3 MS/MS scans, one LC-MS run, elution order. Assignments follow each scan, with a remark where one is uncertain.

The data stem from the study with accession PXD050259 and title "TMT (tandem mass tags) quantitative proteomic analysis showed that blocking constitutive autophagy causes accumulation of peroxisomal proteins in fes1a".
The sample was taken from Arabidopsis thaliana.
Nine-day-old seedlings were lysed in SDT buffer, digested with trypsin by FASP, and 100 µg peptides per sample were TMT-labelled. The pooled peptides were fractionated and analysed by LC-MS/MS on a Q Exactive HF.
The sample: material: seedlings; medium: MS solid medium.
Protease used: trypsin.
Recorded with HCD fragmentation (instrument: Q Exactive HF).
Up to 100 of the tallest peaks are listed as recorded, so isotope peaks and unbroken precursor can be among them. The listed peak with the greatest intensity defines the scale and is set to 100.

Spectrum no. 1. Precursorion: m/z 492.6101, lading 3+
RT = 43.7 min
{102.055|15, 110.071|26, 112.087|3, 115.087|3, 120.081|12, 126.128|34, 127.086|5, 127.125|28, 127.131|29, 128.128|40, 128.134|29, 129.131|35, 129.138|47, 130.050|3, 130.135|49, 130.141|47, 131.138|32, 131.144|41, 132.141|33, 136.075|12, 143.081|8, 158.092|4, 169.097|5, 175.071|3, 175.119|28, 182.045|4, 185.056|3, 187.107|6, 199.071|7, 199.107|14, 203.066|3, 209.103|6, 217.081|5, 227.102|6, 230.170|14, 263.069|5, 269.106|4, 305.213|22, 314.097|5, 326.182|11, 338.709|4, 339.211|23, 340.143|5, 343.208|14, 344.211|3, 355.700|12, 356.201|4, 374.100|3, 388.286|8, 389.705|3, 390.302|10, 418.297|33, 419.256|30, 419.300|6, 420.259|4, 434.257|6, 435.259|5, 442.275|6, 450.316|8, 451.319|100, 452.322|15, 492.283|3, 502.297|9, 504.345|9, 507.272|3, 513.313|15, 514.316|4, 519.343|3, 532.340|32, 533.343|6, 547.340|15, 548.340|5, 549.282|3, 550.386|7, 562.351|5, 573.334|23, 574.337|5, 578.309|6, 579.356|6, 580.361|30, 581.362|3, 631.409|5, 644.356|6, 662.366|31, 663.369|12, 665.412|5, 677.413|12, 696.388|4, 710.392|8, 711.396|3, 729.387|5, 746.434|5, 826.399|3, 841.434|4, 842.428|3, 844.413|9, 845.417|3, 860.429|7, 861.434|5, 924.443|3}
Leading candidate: (tmtpro)-NLVDSEAVPAR as its M+1 isotope
Confidence: 0.99
Theoretical neutral mass: 1473.8112 Da; Matched intensity: 52%; Order not shown by the fragments: S5-E6, P9-A10
Annotation:
y1 175.119
y3 343.208
y4 442.275
y5 513.313
y7 729.387
y8 844.413
b1 419.256
b2 532.340
b3 631.409
b4 746.434
y1-NH3 158.092
y3-NH3 326.182
y8-H2O 826.399
a2 504.345
immonium E 102.055
immonium R-NH3 112.087
tag ion 305.213
reporter ion 126.128
reporter ion 127.125
reporter ion 127.131
reporter ion 128.128
reporter ion 128.134
reporter ion 129.131
reporter ion 129.138
reporter ion 130.135
reporter ion 130.141
reporter ion 131.138
reporter ion 131.144
reporter ion 132.141
y3 isotope 344.211
b1 isotope 420.259
y5 isotope 514.316
b2 isotope 533.343
y8 isotope 845.417

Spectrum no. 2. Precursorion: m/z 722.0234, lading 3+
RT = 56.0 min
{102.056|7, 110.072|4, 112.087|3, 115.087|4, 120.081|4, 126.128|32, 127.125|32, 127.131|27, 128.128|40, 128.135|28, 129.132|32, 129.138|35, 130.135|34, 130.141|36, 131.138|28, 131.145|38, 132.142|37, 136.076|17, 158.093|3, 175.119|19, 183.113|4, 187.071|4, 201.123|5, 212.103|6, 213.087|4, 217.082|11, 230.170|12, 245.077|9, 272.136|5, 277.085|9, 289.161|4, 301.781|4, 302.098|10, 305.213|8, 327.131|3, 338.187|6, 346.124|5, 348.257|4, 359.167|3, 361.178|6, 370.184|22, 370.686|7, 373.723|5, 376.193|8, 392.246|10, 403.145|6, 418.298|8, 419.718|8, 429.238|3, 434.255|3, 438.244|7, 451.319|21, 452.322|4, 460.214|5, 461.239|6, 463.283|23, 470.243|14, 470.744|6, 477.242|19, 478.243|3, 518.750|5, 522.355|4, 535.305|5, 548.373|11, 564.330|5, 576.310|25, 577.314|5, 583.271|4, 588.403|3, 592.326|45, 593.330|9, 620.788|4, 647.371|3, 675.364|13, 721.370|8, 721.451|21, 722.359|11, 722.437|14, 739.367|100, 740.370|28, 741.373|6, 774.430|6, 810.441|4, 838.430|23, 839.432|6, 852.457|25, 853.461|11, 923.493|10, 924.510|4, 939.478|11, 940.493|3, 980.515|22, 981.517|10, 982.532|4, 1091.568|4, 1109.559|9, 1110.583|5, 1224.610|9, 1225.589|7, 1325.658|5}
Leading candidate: (tmtpro)-SAEM(ox)VTDEGAIYVTSNR as its M+1 isotope
Confidence: 0.99
Theoretical neutral mass: 2162.0486 Da; Matched intensity: 76%; Order not shown by the fragments: I11-Y12
Annotation:
y1 175.119
y2 289.161
y3 376.193
y4 477.242
y5 576.310
y7 852.457
y8 923.493
y9 980.515
y10 1109.559
b1 392.246
b2 463.283
b3 592.326
b4 739.367
b5 838.430
b6 939.478
y1-NH3 158.093
y2-NH3 272.136
y3-NH3 359.167
y4-NH3 460.214
b4-CH4SO 675.364
b5-CH4SO 774.430
a3 564.330
internal-VT-H2O 183.113
internal-EG 187.071
internal-VT 201.123
internal-TD 217.082
internal-DE 245.077
internal-EM(ox) 277.085
internal-DEG 302.098
internal-TDE 346.124
internal-TDEG 403.145
immonium E 102.056
immonium R-NH3 112.087
immonium Y 136.076
tag ion 305.213
reporter ion 126.128
reporter ion 127.125
reporter ion 127.131
reporter ion 128.128
reporter ion 128.135
reporter ion 129.132
reporter ion 129.138
reporter ion 130.135
reporter ion 130.141
reporter ion 131.138
reporter ion 131.145
reporter ion 132.142
y4 isotope 478.243
y5 isotope 577.314
b3 isotope 593.330
b4 isotope 740.370
b4 2nd isotope 741.373
b5 isotope 839.432
y7 isotope 853.461
y9 isotope 981.517

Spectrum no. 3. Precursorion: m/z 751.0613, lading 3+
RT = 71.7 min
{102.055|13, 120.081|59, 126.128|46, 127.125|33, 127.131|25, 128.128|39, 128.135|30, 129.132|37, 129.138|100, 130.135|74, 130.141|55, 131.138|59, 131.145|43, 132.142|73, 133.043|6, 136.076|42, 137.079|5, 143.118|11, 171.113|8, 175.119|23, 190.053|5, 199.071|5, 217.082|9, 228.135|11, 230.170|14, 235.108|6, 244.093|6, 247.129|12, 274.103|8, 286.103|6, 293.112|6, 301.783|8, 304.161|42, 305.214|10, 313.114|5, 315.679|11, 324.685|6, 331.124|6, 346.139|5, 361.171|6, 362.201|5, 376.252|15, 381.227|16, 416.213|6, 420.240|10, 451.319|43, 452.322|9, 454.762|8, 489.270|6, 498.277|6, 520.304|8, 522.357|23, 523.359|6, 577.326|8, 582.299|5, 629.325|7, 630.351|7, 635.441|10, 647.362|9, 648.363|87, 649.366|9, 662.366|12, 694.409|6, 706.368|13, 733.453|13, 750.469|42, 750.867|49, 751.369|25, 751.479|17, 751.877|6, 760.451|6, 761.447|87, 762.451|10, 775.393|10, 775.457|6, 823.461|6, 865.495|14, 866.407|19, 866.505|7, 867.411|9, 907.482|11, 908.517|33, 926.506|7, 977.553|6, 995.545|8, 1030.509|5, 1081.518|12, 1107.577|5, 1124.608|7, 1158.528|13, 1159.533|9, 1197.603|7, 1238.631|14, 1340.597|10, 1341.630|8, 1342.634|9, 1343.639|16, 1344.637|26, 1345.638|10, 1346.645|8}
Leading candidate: (tmtpro)-TGNEC(cam)YELLN(deam)DLAK(tmtpro) as its M+2 isotope
Confidence: 0.75
Annotation:
y1 451.319
y2 522.357
y3 635.441
y5 865.495
b3 577.326
b4 706.368
b5 866.407
immonium E 102.055
immonium C(cam) 133.043
immonium Y 136.076
tag ion 305.214
reporter ion 126.128
reporter ion 127.125
reporter ion 127.131
reporter ion 128.128
reporter ion 128.135
reporter ion 129.132
reporter ion 129.138
reporter ion 130.135
reporter ion 130.141
reporter ion 131.138
reporter ion 131.145
reporter ion 132.142
immonium Y isotope 137.079
y1 isotope 452.322
y2 isotope 523.359
y5 isotope 866.505
b5 isotope 867.411